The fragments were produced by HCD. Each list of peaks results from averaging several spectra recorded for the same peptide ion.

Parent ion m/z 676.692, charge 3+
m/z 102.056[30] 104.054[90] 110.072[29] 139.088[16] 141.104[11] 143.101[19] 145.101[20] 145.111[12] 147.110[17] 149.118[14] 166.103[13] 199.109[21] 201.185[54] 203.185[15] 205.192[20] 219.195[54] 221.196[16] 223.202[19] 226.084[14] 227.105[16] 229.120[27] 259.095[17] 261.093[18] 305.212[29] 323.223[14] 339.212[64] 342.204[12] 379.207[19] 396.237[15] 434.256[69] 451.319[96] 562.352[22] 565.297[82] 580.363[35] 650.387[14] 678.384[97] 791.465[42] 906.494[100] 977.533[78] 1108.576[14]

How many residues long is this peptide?
The peptide has 12 residues.

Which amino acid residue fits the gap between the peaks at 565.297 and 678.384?
Subtraction gives 113.087, which matches the residue mass of leucine or isoleucine (L/I) (113.084).

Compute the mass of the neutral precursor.
It is 2027.054 Da, since (m/z − 1.00728) × 3 gives that value.

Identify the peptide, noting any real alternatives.
1. [iTRAQ8plex]-EMLLDAMENPEK[iTRAQ8plex] (prob. 0.99)

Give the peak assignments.
  102.056 imm. E
  104.054 imm. M
  199.109 int(PE-CO)
  227.105 int(PE)
  229.120 int(LD)
  261.093 int(ME)
  305.212 cleaved tag
  339.212 y3²⁺
  342.204 int(LLD)
  396.237 y4²⁺
  434.256 b1
  451.319 y1
  562.352 y2-H2O
  565.297 b2
  580.363 y2
  650.387 a3
  678.384 b3
  791.465 b4
  906.494 b5
  977.533 b6
  1108.576 b7